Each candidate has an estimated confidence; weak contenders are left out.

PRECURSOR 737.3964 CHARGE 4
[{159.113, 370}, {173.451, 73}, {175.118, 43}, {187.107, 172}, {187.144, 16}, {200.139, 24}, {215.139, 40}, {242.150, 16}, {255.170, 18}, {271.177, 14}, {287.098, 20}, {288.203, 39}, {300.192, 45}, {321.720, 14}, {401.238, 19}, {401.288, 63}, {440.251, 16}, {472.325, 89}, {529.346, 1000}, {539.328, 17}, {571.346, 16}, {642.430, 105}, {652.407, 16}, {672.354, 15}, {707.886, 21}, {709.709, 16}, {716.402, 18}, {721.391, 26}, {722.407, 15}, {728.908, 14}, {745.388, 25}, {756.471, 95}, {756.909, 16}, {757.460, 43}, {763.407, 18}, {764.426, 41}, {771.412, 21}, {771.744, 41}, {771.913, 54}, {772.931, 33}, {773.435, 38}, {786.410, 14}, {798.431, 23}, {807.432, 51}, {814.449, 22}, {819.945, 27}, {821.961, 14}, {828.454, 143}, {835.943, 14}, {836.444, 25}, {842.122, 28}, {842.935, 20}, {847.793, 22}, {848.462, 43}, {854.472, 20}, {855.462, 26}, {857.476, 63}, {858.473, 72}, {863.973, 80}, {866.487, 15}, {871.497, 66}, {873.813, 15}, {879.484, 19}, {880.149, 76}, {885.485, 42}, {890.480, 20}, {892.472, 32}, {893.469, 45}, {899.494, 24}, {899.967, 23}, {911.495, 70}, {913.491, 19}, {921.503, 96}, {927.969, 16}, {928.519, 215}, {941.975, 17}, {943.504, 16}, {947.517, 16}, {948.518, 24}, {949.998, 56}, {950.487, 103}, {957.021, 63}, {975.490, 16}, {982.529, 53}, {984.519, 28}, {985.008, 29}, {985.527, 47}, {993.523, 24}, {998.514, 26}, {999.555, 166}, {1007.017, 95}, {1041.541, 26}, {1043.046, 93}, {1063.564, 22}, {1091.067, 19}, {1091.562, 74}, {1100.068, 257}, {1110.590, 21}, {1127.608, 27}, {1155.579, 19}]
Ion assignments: y5 = 529.346 | a2 = 159.113 | y9 = 928.519 | b2 = 187.107 | y10 = 999.555 | y6 = 642.430 | y7 = 756.471 | y4 = 472.325 | y9-NH3 = 911.495 | y8 = 871.497 | y3 = 401.288 | y10-NH3 = 982.529 | b3 = 300.192 | y1 = 175.118 | internal IT = 215.139 | y2 = 288.203 | y11 = 1127.608 | y11-NH3 = 1110.590 | y8-NH3 = 854.472 | internal GDN = 287.098 | y17-NH3²⁺ = 890.480 | b4 = 401.238 | internal IGA = 242.150 | b6 = 571.346 | internal IT-CO = 187.144 | b5-H2O = 440.251 | y2-NH3 = 271.177 | y6²⁺ = 321.720
Top hit: SVITGIEM(+15.99)FRKLLDEAQAGDNIGALLR 0.99
Mods: oxidation on M8; Formula: C128H216N36O41S; Monoisotopic mass: 2945.5644 Da; Error: -2.7 ppm; Intensity explained: 51%; Protein: Elongation factor Tu (tuf, A0A3E2VS70); Neutral mass: 2945.556 Da; Stretches of unproven order: S1-V2, G5-I6, E7-A16

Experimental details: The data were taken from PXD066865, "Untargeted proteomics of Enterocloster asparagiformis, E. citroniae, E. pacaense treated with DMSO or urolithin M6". Conditions of this sample: material: cell lysate; treatment: vehicle (DMSO); time: 4 h. The digest was prepared with trypsin. Run on Orbitrap Fusion.